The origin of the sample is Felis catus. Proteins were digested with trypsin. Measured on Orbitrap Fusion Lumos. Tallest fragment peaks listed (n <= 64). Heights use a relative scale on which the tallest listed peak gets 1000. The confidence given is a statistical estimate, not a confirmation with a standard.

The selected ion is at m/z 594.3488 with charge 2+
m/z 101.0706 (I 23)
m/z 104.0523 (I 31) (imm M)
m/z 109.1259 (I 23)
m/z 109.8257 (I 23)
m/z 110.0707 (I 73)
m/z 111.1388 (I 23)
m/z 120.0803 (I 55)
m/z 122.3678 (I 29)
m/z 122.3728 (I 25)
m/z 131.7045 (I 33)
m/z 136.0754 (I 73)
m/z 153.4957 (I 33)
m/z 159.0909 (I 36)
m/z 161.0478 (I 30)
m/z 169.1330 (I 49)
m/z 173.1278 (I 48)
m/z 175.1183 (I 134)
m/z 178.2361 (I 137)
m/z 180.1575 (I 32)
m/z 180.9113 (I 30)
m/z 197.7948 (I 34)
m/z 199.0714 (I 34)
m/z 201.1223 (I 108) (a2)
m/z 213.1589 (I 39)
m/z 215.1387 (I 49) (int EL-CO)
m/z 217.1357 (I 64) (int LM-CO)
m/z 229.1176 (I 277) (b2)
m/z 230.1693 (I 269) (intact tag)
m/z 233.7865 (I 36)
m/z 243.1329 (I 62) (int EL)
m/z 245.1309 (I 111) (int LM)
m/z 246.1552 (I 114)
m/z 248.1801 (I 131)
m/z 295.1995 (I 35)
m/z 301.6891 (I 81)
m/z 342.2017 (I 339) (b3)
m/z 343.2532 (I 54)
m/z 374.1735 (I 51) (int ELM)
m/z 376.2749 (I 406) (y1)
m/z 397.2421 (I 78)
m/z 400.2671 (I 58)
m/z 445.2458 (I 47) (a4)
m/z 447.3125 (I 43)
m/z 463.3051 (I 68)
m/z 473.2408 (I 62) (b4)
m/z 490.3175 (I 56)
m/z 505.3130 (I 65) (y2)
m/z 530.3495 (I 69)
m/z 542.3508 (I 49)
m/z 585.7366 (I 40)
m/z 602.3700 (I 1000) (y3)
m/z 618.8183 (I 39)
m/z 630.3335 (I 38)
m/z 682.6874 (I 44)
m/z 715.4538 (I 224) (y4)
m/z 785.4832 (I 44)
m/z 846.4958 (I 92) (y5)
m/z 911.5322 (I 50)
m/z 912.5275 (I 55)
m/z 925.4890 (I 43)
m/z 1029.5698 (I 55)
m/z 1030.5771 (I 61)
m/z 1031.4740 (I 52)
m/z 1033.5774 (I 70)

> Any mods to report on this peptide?
Yes, this peptide carries a TMT 6/10/11-plex tag on K8.

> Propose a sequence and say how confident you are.
VELMLPEK(+229.16)
Assignment confidence: 99%

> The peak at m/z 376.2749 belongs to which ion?
The annotation at m/z 376.2749 is y1, which stands for the last residue (K), charge 1+.

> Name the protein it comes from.
Mitochondrial pyruvate carrier (MPC2, A0ABI7WJH7), residues 20 to 27.